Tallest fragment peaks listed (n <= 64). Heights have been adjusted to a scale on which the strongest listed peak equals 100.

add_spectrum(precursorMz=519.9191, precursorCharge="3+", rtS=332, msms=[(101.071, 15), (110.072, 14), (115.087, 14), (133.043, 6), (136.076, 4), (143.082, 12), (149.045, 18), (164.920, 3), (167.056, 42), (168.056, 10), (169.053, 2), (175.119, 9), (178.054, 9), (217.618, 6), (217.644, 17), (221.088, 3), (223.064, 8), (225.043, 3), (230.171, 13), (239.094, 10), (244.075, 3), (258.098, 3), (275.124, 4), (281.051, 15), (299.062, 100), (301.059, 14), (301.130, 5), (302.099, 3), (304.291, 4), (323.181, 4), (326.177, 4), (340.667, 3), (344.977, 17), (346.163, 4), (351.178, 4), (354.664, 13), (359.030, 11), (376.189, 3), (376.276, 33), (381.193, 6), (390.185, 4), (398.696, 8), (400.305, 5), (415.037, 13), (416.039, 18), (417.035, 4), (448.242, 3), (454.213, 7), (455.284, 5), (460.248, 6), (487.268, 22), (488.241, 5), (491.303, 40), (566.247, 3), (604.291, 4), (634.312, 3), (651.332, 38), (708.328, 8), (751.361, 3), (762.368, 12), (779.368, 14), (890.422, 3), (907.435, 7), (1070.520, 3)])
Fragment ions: y1 (376.276), y2 (491.303), y3 (651.332), y7 (1070.520), y8(2+) (604.291), b2 (143.082), b4 (351.178), b5 (488.241), b7 (708.328), b7(2+) (354.664), b8 (779.368), b8(2+) (390.185), b9 (907.435), b9(2+) (454.213), y3-17 (634.312), y4-17 (762.368), y4-18(2+) (381.193), y6-17 (890.422), a2 (115.087), a4 (323.181), a8 (751.361), internal AHH (346.163), imm Q (101.071), imm H (110.072), imm C(cam) (133.043), imm Y (136.076), cleaved tag (230.171)
Likeliest peptide: AAAHHYGAQC[Carbamidomethyl]DK[TMT6plex], probability 99%
Precursor error: -0.1 ppm | Backbone bonds with an ion: 8 of 11 | Protein's organism: Rattus norvegicus | Neutral mass: 1556.735 Da

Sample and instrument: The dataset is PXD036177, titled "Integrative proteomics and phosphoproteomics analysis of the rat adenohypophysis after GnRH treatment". The sample derives from Rattus norvegicus. Experimental condition: material: adenohypophysis; multiplexed conditions: negative control and GnRH (gonadorelin) treated. Proteins were proteolysed with trypsin. Instrument = Q Exactive HF; fragmentation = HCD.